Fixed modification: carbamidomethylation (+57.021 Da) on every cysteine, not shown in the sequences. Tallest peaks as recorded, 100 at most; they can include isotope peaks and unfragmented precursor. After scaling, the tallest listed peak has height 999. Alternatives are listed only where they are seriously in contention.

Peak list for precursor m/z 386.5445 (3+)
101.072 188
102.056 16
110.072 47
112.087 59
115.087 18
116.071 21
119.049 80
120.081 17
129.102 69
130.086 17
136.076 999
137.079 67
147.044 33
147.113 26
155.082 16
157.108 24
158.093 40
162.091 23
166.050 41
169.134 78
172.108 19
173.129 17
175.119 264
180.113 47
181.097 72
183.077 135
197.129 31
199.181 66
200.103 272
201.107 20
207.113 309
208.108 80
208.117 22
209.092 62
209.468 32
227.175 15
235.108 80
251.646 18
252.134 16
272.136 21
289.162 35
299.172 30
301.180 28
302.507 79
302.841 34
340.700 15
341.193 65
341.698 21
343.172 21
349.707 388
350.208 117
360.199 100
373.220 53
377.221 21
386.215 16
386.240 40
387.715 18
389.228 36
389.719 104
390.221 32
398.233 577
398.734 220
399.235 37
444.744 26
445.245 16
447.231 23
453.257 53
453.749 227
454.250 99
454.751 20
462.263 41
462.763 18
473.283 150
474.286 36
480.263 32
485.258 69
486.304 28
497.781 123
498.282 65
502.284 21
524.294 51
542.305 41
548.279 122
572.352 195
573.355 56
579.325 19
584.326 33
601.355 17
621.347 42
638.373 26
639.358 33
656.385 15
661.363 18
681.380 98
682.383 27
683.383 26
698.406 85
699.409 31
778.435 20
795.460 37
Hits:
- YAQPPVGNRR, 99%
Mods: none
Chemical formula: C50H80N18O14
Intensity explained: 68%
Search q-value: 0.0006
Observed mass: 1156.612 Da
Labelled peaks: 136.076 = imm. Y, 398.233 = y7++, 349.707 = y6++, 207.113 = a2, 200.103 = AQ internal, 175.119 = y1, 453.749 = y8-NH3++, 398.734 = y7++ isotope, 101.072 = imm. Q, 497.781 = y9++, 350.208 = y6++ isotope, 389.719 = y7-NH3++, 454.250 = y8-NH3++ isotope, 681.380 = y6-NH3, 698.406 = y6, 235.108 = b2, 169.134 = PV-CO internal, 485.258 = y4-NH3, 137.079 = imm. Y isotope, 341.193 = y6-NH3++, 498.282 = y9++ isotope, 112.087 = imm. R-NH3, 524.294 = PVGNR internal, 621.347 = PPVGNR internal, 462.263 = y8++, 158.093 = y1-NH3, 399.235 = y7++ 2nd isotope, 795.460 = y7, 584.326 = y5-NH3, 390.221 = y7-NH3++ isotope, 699.409 = y6 isotope, 197.129 = PV internal, 301.180 = y5++, 682.383 = y6-NH3 isotope, 157.108 = y1-H2O, 208.117 = a2 isotope, 341.698 = y6-NH3++ isotope, 502.284 = y4, 454.751 = y8-NH3++ 2nd isotope, 201.107 = AQ internal isotope, 778.435 = y7-NH3, 172.108 = AQ-CO internal, 251.646 = y4++, 462.763 = y8++ isotope, 601.355 = y5

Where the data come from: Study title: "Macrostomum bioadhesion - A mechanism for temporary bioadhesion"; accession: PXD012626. This one is from Macrostomum lignano. Protein digestion was performed with trypsin. The spectra come from Q Exactive, and fragmentation was by HCD.